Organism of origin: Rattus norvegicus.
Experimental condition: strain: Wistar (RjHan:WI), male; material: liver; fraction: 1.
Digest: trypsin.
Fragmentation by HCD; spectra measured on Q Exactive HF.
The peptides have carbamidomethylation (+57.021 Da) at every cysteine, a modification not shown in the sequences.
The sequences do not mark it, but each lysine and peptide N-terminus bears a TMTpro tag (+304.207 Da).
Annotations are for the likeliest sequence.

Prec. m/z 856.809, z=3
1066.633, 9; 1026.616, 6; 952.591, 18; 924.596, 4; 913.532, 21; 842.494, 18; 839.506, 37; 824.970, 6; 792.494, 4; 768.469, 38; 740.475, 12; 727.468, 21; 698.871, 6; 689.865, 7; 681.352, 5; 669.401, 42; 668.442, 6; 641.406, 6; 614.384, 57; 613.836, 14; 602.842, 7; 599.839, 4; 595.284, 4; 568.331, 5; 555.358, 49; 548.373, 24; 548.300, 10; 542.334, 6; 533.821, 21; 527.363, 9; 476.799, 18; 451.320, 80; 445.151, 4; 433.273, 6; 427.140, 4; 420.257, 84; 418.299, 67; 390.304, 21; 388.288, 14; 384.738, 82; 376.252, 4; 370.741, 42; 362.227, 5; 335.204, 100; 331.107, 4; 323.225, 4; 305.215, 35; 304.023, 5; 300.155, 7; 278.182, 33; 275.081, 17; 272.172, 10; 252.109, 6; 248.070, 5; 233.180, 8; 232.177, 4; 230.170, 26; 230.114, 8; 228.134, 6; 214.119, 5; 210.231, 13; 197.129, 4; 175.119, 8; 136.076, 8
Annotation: 451.320 (y1 +K), 614.384 (y2 +Y), 727.468 (y3 +L), 842.494 (y4 +D), 913.532 (y5 +A), 1026.616 (y6 +L), 418.299 (b1 +I), 555.358 (b2 +H), 278.182 (b2 2+), 669.401 (b3 +N), 335.204 (b3 2+), 768.469 (b4 +V), 384.738 (b4 2+), 839.506 (b5 +A), 420.257 (b5 2+), 952.591 (b6 +L), 476.799 (b6 2+), 1066.633 (b7 +N), 533.821 (b7 2+), 613.836 (b8 2+ +C), 698.871 (b10-H2O 2+), 390.304 (a1), 527.363 (a2), 641.406 (a3), 740.475 (a4), 924.596 (a6), 214.119 (int. NV), 228.134 (int. LN), 230.114 (int. TQ), 248.070 (int. CS), 252.109 (int. HN), 275.081 (int. NC), 300.155 (int. LAD), 136.076 (immonium Y), 305.215 (whole tag)
Peptide candidates:
1) IHNVALNCSTQLADLYK	confident
Modifications: only the fixed ones
Calculated monoisotopic mass: 2567.4027 Da
Backbone bonds with an ion: 14 of 16
Stretches of unproven order: S9-Q11